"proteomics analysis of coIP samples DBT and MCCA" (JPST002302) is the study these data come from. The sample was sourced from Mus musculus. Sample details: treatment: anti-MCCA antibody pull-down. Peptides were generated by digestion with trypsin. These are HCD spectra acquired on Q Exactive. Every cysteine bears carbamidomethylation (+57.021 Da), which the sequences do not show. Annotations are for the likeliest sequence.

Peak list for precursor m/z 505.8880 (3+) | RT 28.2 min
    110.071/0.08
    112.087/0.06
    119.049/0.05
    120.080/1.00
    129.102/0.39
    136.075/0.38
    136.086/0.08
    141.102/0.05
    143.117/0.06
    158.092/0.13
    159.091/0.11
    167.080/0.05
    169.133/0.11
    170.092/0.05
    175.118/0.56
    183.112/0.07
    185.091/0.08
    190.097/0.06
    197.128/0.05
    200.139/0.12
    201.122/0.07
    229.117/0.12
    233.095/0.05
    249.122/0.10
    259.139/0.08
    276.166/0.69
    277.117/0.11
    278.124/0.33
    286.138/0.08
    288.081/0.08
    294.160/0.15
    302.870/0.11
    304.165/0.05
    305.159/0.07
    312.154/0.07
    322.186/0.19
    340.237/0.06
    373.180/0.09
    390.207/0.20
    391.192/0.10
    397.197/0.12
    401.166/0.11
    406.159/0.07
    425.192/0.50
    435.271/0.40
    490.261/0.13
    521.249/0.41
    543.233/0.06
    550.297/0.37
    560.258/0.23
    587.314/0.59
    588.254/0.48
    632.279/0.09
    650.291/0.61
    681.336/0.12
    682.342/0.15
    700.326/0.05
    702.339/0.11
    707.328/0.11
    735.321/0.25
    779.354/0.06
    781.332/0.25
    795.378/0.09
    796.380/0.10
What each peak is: y(1) 175.118 | y(2) 276.166 | y(3) 390.207 | y(4) 521.249 | y(5) 650.291 | y(6) 781.332 | b(2) 278.124 | b(3) 425.192 | b(4) 588.254 | b(5) 735.321 | y(1)-NH3 158.092 | y(2)-NH3 259.139 | y(3)-NH3 373.180 | y(5)-H2O 632.279 | a(1) 136.086 | a(3) 397.197 | a(4) 560.258 | a(5) 707.328 | Imm-H 110.071 | Imm-R-NH3 112.087 | Imm-F 120.080 | Imm-Y 136.075
Call: (+26.02)-HNFYFMEMNTR - very likely, 90%
Mods: an acetaldehyde adduct on the N-terminus | Intensity explained: 57% | Source protein: Methylcrotonoyl-CoA carboxylase subunit alpha, mitochondrial (Mccc1, Q99MR8) | Residues: 325-335 | Neutral mass: 1514.642 Da | Residues whose order the peaks leave open: H1-N2